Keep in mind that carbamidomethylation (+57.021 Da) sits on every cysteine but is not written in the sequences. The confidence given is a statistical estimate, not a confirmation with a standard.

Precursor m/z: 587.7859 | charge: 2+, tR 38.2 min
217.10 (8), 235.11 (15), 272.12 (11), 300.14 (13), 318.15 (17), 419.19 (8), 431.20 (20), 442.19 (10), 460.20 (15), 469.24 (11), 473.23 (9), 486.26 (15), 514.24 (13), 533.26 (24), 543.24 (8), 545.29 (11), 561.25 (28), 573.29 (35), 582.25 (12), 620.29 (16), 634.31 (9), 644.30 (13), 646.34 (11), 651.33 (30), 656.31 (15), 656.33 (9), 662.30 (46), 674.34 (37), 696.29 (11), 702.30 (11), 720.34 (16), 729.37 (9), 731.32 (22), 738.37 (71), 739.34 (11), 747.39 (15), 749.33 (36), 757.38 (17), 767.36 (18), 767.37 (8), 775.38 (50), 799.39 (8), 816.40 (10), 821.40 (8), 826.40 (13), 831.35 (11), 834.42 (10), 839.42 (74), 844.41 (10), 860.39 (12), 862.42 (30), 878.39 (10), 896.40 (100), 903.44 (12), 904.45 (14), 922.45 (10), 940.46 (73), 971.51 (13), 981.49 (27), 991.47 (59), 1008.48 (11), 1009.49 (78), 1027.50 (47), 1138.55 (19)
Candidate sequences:
#1 FSTTSKDELF, probability 0.99
Chemical formula: C53H79N11O19; Order not shown by the fragments: K6-D7
Ions assigned:
217.10 8 b2-H2O
235.11 15 b2
272.12 11 ?
300.14 13 ?
318.15 17 b3-H2O
419.19 8 b4-H2O
431.20 20 ?
442.19 10 ?
460.20 15 SKDE internal
469.24 11 ?
473.23 9 ?
486.26 15 KDEL internal
514.24 13 ?
533.26 24 ?
543.24 8 ?
545.29 11 ?
561.25 28 ?
573.29 35 ?
582.25 12 ?
620.29 16 ?
634.31 9 ?
644.30 13 ?
646.34 11 ?
651.33 30 y5
656.31 15 ?
656.33 9 ?
662.30 46 ?
674.34 37 ?
696.29 11 ?
702.30 11 ?
720.34 16 ?
729.37 9 ?
731.32 22 ?
738.37 71 y6
739.34 11 ?
747.39 15 ?
749.33 36 ?
757.38 17 ?
767.36 18 b7
767.37 8 ?
775.38 50 ?
799.39 8 ?
816.40 10 ?
821.40 8 y7-H2O
826.40 13 ?
831.35 11 ?
834.42 10 ?
839.42 74 y7
844.41 10 ?
860.39 12 ?
862.42 30 ?
878.39 10 b8-H2O
896.40 100 b8
903.44 12 ?
904.45 14 ?
922.45 10 y8-H2O
940.46 73 y8
971.51 13 ?
981.49 27 a9
991.47 59 b9-H2O
1008.48 11 ?
1009.49 78 b9
1027.50 47 y9
1138.55 19 ?

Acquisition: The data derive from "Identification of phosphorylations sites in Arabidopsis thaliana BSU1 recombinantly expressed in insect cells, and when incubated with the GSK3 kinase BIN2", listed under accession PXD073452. The analysed material came from Arabidopsis thaliana. Digest: chymotrypsin.